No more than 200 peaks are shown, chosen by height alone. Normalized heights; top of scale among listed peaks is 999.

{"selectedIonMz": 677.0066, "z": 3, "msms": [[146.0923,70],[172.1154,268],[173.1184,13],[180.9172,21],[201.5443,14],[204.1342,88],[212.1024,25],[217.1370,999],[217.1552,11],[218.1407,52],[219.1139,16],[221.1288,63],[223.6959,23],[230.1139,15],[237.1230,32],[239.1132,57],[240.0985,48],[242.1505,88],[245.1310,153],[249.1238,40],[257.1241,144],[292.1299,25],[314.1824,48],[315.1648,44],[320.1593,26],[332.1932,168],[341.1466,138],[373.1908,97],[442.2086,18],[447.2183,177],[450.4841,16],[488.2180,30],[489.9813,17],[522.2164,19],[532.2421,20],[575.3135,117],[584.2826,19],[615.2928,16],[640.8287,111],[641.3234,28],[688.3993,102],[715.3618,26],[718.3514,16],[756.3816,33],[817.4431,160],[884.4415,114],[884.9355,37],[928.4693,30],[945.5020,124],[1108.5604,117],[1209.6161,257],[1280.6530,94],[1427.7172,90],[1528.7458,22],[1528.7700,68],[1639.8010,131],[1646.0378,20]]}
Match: MLQQTFATYQELKDQGK (confident, 99%)
Chemical formula: C89H141N23O29S; Precursor mass error: -0.3 ppm; Cleavages seen: 14 of 16; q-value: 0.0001; Protein: Muconolactone isomerase domain-containing protein (NVIE_002010, A0A060HC98)
Fragment assignments: 204.1342 y2, 212.1024 int. QT-H2O, 217.1370 a2, 218.1407 a2 M+1, 219.1139 int. FA, 221.1288 int. TF-CO, 230.1139 int. QT, 242.1505 int. LQ, 245.1310 b2, 249.1238 int. TF, 257.1241 int. QQ, 292.1299 int. YQ, 314.1824 y3-H2O, 315.1648 y3-NH3, 320.1593 int. TFA, 332.1932 y3, 373.1908 b3, 447.2183 y4, 522.2164 int. TYQE, 575.3135 y5, 584.2826 b5-H2O, 640.8287 y11^2, 688.3993 y6, 817.4431 y7, 928.4693 y8-NH3, 945.5020 y8, 1108.5604 y9, 1209.6161 y10, 1280.6530 y11, 1427.7172 y12, 1528.7700 y13, 1639.8010 y14-NH3

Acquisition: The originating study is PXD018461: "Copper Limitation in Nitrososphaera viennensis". This one is from Nitrososphaera viennensis EN76. Conditions of this sample: strain: EN76; material: cells; treatment: copper limitation (TETA chelator); time: 13 days; extract: TRIzol protein extract. Proteins were digested with trypsin. Data acquired on Q Exactive Plus. Fragments with a clear isotope pattern were recalculated as singly charged ions.